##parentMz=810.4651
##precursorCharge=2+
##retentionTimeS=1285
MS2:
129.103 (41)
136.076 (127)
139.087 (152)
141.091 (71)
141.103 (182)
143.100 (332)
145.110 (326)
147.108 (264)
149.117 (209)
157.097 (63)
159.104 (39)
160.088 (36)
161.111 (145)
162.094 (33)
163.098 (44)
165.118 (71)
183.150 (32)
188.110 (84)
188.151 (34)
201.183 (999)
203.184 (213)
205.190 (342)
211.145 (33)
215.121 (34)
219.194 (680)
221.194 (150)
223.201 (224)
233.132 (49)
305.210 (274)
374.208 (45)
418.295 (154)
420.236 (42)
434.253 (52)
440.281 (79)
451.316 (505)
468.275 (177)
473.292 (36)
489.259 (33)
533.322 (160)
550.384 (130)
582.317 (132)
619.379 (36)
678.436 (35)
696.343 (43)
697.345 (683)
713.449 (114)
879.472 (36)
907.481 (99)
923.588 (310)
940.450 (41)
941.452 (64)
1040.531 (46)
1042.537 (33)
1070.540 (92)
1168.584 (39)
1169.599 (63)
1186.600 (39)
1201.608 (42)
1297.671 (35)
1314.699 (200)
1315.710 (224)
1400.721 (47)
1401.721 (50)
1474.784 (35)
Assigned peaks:
451.316 y1
550.384 y2
713.449 y3
923.588 y5
468.275 b1
582.317 b2
697.345 b3
907.481 b5
1070.540 b6
440.281 a1
374.208 internal PIY
136.076 immonium Y
305.210 tag ion
Suggested sequence: [iTRAQ8plex]-YNDPIYVK[iTRAQ8plex] - 0.99
PTMs: an iTRAQ 8-plex tag on the N-terminus and an iTRAQ 8-plex tag on K8; Molecular formula: C62[13C]14H118N16[15N]2O20; Backbone bonds with an ion: 6 of 7; Precursor neutral mass: 1618.916 Da; Residues whose order the peaks leave open: P4-I5

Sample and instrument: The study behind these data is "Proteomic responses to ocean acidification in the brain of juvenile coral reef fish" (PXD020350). Sample: Acanthochromis polyacanthus. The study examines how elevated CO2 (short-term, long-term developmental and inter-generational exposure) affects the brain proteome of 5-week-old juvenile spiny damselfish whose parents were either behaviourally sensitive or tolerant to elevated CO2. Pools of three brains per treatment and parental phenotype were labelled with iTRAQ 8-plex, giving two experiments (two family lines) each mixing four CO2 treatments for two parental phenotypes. Conditions of this sample: material: whole brain; time: juvenile, 5 weeks old; extract: protein, tryptic peptides, SCX fractionated; mixed channels: control and elevated CO2 (short-term, long-term, inter-generational) for sensitive and tolerant parental phenotypes. Cleavage enzyme: trypsin. Measured on Q Exactive HF.